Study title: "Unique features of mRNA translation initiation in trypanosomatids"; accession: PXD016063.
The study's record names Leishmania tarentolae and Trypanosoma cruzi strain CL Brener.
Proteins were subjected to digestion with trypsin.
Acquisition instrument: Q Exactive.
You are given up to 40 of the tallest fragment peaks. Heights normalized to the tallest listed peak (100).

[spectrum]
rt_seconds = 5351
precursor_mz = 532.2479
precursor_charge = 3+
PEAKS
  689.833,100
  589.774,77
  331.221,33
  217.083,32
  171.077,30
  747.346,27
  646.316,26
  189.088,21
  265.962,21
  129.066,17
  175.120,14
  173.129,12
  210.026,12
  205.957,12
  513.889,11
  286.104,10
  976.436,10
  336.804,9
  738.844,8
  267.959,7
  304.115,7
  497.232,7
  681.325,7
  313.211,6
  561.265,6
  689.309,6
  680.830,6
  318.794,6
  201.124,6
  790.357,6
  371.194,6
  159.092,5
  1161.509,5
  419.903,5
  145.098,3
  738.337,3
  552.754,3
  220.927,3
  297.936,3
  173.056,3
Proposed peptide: TDSLGQWTEMDRR
Probability: 0.99
Modified residues: none; Molecular formula: C65H103N21O24S; Calculated mass: 1593.7206 Da; Matched intensity: 74%; Cleavages seen: 8 of 12; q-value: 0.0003; From protein: Translation initiation factor, putative (Tc00.1047053511303.60, Q4DSL1); Measured neutral mass: 1593.722 Da; Stretches of unproven order: W7-D11
Explained peaks: 159.092 is imm(W), 173.129 is int(SL-CO), 175.120 is y1, 189.088 is a2, 201.124 is int(SL), 217.083 is b2, 286.104 is b3-H2O, 304.115 is b3, 313.211 is y2-H2O, 331.221 is y2, 497.232 is y7^2+, 552.754 is y8-NH3^2+, 561.265 is y8^2+, 589.774 is y9^2+, 646.316 is y10^2+, 680.830 is y11-H2O^2+, 681.325 is y11-NH3^2+, 689.309 is y5-NH3, 689.833 is y11^2+, 738.337 is y12-H2O^2+, 747.346 is y12^2+, 790.357 is y6-NH3, 976.436 is y7-NH3, 1161.509 is y9-NH3